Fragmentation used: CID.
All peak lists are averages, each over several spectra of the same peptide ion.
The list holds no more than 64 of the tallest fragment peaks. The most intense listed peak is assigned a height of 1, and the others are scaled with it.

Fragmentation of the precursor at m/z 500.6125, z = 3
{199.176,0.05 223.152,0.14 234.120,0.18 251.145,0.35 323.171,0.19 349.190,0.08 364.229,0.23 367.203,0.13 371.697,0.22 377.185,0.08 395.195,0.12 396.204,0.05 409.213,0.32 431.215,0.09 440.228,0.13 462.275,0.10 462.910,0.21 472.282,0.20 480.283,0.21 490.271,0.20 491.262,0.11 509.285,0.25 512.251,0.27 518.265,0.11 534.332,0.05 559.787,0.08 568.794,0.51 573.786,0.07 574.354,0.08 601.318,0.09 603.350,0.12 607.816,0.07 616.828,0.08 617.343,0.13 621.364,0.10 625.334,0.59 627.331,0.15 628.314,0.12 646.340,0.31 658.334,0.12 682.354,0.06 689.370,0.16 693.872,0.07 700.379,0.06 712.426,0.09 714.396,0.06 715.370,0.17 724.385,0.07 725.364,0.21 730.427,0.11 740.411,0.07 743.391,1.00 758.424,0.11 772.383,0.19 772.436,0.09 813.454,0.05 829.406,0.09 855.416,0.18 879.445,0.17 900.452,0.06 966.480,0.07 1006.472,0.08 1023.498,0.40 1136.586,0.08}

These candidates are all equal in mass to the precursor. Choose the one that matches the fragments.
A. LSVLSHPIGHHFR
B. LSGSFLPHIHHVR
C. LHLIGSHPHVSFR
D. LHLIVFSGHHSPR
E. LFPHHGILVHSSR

Option C.

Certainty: confident, 99%
Identified fragments: a2 (223.15) | b2 (251.15) | y5(2+) (323.17) | b3 (364.23) | y6(2+) (371.70) | internal IGSH (395.20) | internal IGSH 13C (396.20) | y3 (409.21) | y7-H2O(2+) (431.22) | y7(2+) (440.23) | y12(3+) (462.91) | y4-H2O (490.27) | y4-NH3 (491.26) | y9(2+) (512.25) | b5 (534.33) | y10-H2O(2+) (559.79) | y10(2+) (568.79) | b6-H2O (603.35) | y11-NH3(2+) (616.83) | b6 (621.36) | y11(2+) (625.33) | y5-H2O (627.33) | y5-NH3 (628.31) | y12(2+) (693.87) | y6-H2O (724.39) | y6-NH3 (725.36) | a7 (730.43) | b7-H2O (740.41) | b7 (758.42) | y7 (879.45) | y8 (966.48) | y9-NH3 (1006.47) | y9 (1023.50) | y10 (1136.59)